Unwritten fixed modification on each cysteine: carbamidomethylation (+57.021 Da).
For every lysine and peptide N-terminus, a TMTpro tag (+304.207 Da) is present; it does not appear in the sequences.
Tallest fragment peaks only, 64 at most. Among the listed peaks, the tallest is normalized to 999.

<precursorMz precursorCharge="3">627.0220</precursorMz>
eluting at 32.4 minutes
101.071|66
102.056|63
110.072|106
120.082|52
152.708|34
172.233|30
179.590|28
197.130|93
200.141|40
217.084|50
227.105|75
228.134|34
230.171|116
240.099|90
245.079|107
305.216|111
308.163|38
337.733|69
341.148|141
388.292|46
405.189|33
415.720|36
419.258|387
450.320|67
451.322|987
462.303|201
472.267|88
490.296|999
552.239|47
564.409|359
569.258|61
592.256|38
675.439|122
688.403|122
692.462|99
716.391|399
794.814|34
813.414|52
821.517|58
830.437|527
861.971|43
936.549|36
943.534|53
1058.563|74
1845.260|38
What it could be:
* NAPENLDEQIK, confident, 99%
Formula: C69[13C]14H137N17[15N]4O27
Calculated mass: 1878.0344 Da
Bond coverage: 9 of 10
Organism: Mus musculus
Annotated peaks:
101.071|66 immonium Q
102.056|63 immonium E
110.072|106 ?
120.082|52 ?
152.708|34 ?
172.233|30 ?
179.590|28 ?
197.130|93 ?
200.141|40 internal NL-CO
217.084|50 internal DE-CO
227.105|75 internal PE
228.134|34 internal NL
230.171|116 ?
240.099|90 ?
245.079|107 internal DE
305.216|111 cleaved tag
308.163|38 ?
337.733|69 ?
341.148|141 internal PEN
388.292|46 ?
405.189|33 ?
415.720|36 ?
419.258|387 b1
450.320|67 ?
451.322|987 y1
462.303|201 a2
472.267|88 ?
490.296|999 b2
552.239|47 ?
564.409|359 y2
569.258|61 internal PENLD
592.256|38 ?
675.439|122 y3-NH3
688.403|122 a4
692.462|99 y3
716.391|399 b4
794.814|34 ?
813.414|52 b5-NH3
821.517|58 y4
830.437|527 b5
861.971|43 ?
936.549|36 y5
943.534|53 b6
1058.563|74 b7
1845.260|38 ?

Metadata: The analysed material came from Mus musculus. Experimental condition: material: medial prefrontal cortex. Cleavage enzyme: trypsin. MS/MS acquired on Orbitrap Fusion Lumos.